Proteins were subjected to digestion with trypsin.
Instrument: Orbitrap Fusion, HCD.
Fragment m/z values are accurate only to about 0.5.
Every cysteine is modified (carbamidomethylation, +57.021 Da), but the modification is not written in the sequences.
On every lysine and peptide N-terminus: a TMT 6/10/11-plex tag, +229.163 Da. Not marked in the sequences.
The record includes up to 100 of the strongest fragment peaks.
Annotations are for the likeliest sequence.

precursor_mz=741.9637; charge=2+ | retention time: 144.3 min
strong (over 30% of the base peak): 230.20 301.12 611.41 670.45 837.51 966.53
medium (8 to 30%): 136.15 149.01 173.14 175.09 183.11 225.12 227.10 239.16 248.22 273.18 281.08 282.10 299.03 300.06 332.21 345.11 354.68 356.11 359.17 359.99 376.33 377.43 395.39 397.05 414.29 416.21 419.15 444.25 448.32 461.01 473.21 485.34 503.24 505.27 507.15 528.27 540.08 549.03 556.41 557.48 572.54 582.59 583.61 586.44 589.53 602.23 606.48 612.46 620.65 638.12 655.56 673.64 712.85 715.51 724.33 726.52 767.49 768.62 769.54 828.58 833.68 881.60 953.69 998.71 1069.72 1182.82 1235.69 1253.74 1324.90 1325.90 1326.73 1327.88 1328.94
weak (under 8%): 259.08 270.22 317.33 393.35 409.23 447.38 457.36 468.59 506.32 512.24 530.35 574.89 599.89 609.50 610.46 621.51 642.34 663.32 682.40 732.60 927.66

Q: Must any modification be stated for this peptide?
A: No, nothing to report.

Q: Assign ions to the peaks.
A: 175.09 is y1; 273.18 is a1 or y2-17; 301.12 is b1; 414.29 is b2; 485.34 is b3; 556.41 is b4; 602.23 is y5; 655.56 is b5; 715.51 is y6; 768.62 is b6; 769.54 is b6+i; 828.58 is y7; 881.60 is b7; 927.66 is y8; 998.71 is y9; 1069.72 is y10; 1182.82 is y11

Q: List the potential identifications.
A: ALAAVLLQALDR (0.99)

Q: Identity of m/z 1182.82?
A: m/z 1182.82 corresponds to y11, i.e. the last 11 residues (LAAVLLQALDR), charge 1+.

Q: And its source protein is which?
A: Neurosecretory protein VGF (VGF, O15240), residues 81 to 92.

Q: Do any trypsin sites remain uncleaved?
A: Zero missed sites.